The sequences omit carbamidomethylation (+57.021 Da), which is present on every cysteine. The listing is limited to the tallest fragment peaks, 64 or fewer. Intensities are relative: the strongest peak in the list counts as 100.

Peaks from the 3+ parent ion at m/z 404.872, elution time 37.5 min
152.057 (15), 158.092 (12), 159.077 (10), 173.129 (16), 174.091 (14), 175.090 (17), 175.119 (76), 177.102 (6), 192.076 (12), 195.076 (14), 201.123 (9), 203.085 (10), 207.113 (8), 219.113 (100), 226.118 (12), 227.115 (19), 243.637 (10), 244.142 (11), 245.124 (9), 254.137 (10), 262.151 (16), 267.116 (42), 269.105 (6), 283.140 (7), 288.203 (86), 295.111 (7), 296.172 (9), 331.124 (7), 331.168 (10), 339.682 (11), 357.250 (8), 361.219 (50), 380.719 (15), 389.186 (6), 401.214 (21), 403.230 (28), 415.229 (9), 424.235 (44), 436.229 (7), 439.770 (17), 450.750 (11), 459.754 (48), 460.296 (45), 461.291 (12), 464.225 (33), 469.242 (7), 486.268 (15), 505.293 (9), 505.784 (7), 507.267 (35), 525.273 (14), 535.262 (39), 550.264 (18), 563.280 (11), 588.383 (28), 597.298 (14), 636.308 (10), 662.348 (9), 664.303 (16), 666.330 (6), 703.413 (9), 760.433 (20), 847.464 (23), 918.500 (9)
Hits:
1) YMASGDKVVSR - 99%
PTMs: none; Formula: C51H85N15O17S; Monoisotopic mass: 1211.5969 Da; From protein: Glycosyl transferase, group 2 family protein (SPO2649, Q5LQ47); Location: 272-282; Precursor neutral mass: 1211.594 Da; Residues whose order the peaks leave open: K7-V8
Ions assigned: y1-NH3 at 158.092 | int AS at 159.077 | int MA-CO at 175.090 | y1 at 175.119 | int MA at 203.085 | y2-H2O at 244.142 | y2-NH3 at 245.124 | y2 at 262.151 | a2 at 267.116 | b2 at 295.111 | int ASGD at 331.124 | y3 at 361.219 | y7²⁺ at 380.719 | y8-H2O²⁺ at 415.229 | y8²⁺ at 424.235 | y9-H2O²⁺ at 450.750 | y9²⁺ at 459.754 | y10²⁺ at 525.273 | y5 at 588.383 | y6 at 703.413 | y7 at 760.433 | y8 at 847.464 | y9 at 918.500

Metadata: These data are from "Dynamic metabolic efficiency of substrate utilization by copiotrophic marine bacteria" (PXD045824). Species in the dataset: Alteromonas macleodii and Ruegeria pomeroyi DSS-3. The sample: strain: DSS-3; material: cells; medium: glucose + acetate. The sample was digested using trypsin. Acquisition instrument: Orbitrap Fusion.